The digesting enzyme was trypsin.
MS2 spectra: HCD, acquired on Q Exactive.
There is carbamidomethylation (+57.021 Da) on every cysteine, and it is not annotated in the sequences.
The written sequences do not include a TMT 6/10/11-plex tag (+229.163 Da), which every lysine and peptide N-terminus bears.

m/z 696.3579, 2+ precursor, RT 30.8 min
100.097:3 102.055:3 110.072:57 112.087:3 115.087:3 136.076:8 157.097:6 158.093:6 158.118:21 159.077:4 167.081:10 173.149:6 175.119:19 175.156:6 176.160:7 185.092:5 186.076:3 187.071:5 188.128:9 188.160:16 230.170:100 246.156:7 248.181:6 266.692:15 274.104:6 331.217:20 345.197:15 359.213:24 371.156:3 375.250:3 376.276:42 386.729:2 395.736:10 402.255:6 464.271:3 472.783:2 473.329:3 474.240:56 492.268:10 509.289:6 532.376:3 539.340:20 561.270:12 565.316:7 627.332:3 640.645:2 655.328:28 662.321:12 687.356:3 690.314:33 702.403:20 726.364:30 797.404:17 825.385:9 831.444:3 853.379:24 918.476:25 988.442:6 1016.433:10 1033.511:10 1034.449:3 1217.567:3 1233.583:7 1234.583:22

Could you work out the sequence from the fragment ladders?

In neutral form, the 2+ precursor at m/z 696.3579 has a mass of 1390.701 Da.

Here is the y series, read from the C-terminus and starting from water plus a proton (19.018):
y1 376.276: +357.258 = K(+229.16)
y2 539.340: +163.064 = Y
y3 702.403: +163.063 = Y
y4 831.444: +129.041 = E
y5 918.476: +87.032 = S
y6 1033.511: +115.035 = D
MH+ - last y ion: 358.20 = E with the terminal +229.16

b-ion ladder, read starting at the N-terminus, from a single proton (1.007):
b1 359.213: +358.206 = E with the terminal +229.16
b2 474.240: +115.027 = D
b3 561.270: +87.030 = S
b4 690.314: +129.044 = E
b5 853.379: +163.065 = Y
b6 1016.433: +163.054 = Y
Gap between the last b ion and the whole peptide (MH+, less water): 357.26 = K(+229.16)

The matched peptide reads EDSEYYK and has a calculated mass of 1390.702 Da.

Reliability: 99%
Peak assignments:
imm. E 102.055
imm. Y 136.076
tag ion 230.170
a1 331.217
b1 359.213
y1 376.276
b2 474.240
y2 539.340
b3 561.270
a4 662.321
precursor-H2O^2 687.356
b4 690.314
y3 702.403
a5 825.385
y4 831.444
b5 853.379
y5 918.476
a6 988.442
b6 1016.433
y6 1033.511